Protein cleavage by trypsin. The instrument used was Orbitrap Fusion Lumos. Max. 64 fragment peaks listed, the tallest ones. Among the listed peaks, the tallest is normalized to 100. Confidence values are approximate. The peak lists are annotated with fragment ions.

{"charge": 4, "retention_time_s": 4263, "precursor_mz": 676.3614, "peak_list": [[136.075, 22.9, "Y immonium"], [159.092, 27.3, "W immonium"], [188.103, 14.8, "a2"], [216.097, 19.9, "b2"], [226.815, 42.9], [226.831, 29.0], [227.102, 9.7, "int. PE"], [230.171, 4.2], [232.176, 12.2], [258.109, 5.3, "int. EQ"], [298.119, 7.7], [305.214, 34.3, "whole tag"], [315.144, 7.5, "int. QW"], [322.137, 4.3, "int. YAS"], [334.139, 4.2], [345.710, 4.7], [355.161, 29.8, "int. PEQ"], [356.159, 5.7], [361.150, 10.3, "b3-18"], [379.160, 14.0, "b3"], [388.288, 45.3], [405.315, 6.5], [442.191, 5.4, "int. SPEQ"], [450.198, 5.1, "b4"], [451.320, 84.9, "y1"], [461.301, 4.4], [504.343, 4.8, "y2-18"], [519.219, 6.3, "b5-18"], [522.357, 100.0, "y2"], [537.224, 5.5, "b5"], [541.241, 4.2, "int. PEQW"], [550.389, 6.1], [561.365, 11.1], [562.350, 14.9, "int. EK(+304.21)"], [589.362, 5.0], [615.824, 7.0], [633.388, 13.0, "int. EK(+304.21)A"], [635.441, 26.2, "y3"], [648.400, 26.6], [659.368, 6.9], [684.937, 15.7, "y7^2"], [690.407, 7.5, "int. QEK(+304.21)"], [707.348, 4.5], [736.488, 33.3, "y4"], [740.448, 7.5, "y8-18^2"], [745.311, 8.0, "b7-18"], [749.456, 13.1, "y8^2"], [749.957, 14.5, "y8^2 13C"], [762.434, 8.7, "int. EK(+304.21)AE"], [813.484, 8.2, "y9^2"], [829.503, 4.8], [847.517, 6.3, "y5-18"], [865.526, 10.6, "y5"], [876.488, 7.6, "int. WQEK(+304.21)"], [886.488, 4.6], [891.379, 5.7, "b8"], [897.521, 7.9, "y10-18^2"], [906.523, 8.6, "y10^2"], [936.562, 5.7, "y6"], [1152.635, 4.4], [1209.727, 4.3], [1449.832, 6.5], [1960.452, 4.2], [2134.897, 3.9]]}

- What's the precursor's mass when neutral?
  The calculation (m/z − 1.00728) × 4 returns 2701.416 Da.

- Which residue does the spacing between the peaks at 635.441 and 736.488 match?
  The spacing of 101.047 matches threonine (T), whose residue mass is 101.048.

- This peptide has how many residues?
  18 amino acid residues.

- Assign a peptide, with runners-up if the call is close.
  NTYASPEQWQEK(+304.21)AETLAK(+304.21), secure, 99%

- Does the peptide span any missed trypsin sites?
  1 (after K12).